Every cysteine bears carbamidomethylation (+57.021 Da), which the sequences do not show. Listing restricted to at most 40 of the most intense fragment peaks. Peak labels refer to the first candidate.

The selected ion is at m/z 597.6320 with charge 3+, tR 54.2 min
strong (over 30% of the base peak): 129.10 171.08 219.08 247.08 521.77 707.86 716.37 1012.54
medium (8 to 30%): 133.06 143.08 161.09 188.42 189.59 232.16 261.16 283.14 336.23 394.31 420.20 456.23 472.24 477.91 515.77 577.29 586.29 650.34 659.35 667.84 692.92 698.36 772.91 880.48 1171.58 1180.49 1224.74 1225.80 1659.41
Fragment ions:
133.06	y1 +N
261.16	y2 +K
1012.54	y8
667.84	y11++ +GQH
716.37	y12++ +P
477.91	y12+++
772.91	y13++ +I
247.08	b2 +DM
707.86	y12-NH3++
219.08	a2
283.14	internal PGQ
420.20	internal PGQH
Likeliest peptide: DMIPGQHPRNPWTKN
Match confidence: strong, 90%
Other candidates: none
Elemental formula: C78H119N25O22S
Calculated monoisotopic mass: 1789.8682 Da
Share of listed intensity explained: 51%
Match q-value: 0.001
Measured neutral mass: 1789.874 Da

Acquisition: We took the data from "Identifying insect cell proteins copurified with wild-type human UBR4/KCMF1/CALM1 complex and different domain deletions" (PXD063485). Origin (species): Trichoplusia ni. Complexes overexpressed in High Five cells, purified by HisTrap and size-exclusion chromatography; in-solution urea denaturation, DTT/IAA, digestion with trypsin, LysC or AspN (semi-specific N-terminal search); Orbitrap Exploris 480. Conditions of this sample: strain: High Five cells; material: purified recombinant human UBR4/KCMF1/CALM1 complex with copurified insect proteins; extract: HisTrap affinity and size-exclusion purification. The protein sample was treated with Asp-N for digestion. Setup: Orbitrap Exploris 480, HCD.